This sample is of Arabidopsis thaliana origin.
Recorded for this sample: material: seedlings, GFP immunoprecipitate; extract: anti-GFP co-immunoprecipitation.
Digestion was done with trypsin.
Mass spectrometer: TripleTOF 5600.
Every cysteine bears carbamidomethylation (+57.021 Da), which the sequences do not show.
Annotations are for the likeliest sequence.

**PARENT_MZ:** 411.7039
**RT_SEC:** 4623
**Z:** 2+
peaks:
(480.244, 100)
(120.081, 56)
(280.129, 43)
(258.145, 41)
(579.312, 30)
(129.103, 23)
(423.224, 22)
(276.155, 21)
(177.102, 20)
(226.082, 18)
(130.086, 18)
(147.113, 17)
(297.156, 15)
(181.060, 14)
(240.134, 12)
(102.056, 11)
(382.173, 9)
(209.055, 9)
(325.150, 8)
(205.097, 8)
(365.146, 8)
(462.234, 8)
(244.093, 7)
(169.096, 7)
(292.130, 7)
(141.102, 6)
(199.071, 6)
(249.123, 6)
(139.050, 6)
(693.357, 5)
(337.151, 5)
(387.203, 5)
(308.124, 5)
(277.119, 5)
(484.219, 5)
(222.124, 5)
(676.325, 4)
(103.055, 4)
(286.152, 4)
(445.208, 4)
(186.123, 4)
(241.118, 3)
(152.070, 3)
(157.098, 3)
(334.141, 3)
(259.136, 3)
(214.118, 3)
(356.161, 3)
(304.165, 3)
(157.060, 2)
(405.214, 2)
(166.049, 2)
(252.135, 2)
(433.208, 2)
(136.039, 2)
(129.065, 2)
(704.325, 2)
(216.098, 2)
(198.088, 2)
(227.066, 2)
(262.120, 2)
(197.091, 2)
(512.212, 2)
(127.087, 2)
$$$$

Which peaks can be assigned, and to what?
  102.06 a(1)
  120.08 F immonium
  129.10 y(1)-H2O
  130.09 y(1)-NH3
  147.11 y(1)
  157.10 internal VG
  177.10 internal GF-CO
  186.12 internal NV-CO
  205.10 internal GF
  214.12 internal NV
  216.10 a(2)
  226.08 b(2)-H2O
  227.07 b(2)-NH3
  244.09 b(2)
  249.12 internal FE-CO
  258.15 y(2)-H2O
  276.16 y(2)
  277.12 internal FE
  304.17 internal VGF
  325.15 b(3)-H2O
  334.14 internal GFE
  382.17 b(4)-H2O
  405.21 y(3)-H2O
  423.22 y(3)
  433.21 internal VGFE
  462.23 y(4)-H2O
  480.24 y(4)
  579.31 y(5)
  676.33 y(6)-NH3
  693.36 y(6)

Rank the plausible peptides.
ENVGFEK
Confidence in the match: confident